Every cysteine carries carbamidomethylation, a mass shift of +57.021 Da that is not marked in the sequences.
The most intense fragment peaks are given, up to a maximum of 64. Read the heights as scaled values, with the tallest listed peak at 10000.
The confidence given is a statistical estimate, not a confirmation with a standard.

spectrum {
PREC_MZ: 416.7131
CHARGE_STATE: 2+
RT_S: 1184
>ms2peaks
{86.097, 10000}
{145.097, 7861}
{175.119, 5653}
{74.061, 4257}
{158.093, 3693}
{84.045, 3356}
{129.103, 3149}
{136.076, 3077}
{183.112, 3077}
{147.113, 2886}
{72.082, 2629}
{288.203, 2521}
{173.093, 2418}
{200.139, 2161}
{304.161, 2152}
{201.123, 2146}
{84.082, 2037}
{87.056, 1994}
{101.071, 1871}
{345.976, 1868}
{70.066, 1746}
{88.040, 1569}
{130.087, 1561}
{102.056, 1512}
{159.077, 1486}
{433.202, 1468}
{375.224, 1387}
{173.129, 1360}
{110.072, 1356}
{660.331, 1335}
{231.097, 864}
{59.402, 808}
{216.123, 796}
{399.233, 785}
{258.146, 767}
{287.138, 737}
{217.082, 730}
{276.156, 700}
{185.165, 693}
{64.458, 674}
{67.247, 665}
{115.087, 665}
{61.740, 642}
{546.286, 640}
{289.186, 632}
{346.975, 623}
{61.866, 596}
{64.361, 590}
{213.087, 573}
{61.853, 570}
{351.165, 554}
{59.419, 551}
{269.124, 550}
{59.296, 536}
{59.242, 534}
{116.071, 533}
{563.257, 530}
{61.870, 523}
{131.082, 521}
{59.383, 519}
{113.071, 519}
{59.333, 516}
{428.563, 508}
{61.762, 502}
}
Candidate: TANIEER
Reliability: 0.99
Chemical formula: C33H57N11O14
Calculated monoisotopic mass: 831.4086 Da
Precursor error: +3.6 ppm
Cleavages seen: 5 of 6
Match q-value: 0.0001
Taxon: Drosophila melanogaster
Order not fixed by the main ion series: T1-A2
Identified fragments:
175.119 y1
304.161 y2
433.202 y3
546.286 y4
660.331 y5
173.093 b2
287.138 b3
158.093 y1-NH3
269.124 b3-H2O
74.061 a1
145.097 a2
84.045 imm(E-H2O)
86.097 imm(L/I)
87.056 imm(N)
102.056 imm(E)

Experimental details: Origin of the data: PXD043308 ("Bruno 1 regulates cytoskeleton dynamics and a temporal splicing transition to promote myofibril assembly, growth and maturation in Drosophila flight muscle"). Sample from Drosophila melanogaster. Sample conditions: material: flight muscle. Digestion was done with trypsin. Acquisition details: instrument Q Exactive HF, fragmentation HCD.